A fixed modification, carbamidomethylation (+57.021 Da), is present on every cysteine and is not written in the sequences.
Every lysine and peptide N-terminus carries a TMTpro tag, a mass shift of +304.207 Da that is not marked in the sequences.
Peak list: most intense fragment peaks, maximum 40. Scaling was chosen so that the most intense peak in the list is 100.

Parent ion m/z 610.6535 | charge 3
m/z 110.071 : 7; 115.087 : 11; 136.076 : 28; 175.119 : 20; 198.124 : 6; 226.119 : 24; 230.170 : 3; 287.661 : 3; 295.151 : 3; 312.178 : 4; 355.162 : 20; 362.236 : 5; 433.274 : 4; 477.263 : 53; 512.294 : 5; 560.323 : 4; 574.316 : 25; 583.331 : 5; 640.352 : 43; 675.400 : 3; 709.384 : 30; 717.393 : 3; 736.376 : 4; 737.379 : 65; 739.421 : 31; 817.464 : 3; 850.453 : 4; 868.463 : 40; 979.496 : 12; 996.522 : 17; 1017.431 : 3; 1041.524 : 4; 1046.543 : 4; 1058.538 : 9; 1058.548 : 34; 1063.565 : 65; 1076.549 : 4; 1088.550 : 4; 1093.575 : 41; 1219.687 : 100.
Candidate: GDPYPQEVGATVHR
Confidence: 0.99
Mods: only the fixed ones | Molecular formula: C74[13C]7H125N21[15N]2O25 | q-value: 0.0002 | Order not fixed by the main ion series: T11-V12
Interpreted peaks: y1 175.12, y2 312.18, y4 512.29, y5 583.33, y6 640.35, y7 739.42, y8 868.46, y9 996.52, y10 1093.58, b1 362.24, b2 477.26, b3 574.32, b4 737.38, y2-NH3 295.15, y8-H2O 850.45, y9-NH3 979.50, y10-NH3 1076.55, a4 709.38, int PQ-CO 198.12, int PQ 226.12, int PQE 355.16, imm. H 110.07, imm. Y 136.08

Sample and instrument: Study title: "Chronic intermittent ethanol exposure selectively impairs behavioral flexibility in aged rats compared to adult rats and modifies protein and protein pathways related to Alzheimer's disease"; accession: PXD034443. Taxonomy: Rattus norvegicus. Sample details: material: hippocampus; time: young adult (8 weeks old at start); tmt mix: ethanol gavage and water gavage rats; fraction: 12. Enzyme used for proteolysis: trypsin. What were the spectra measured on? Q Exactive HF.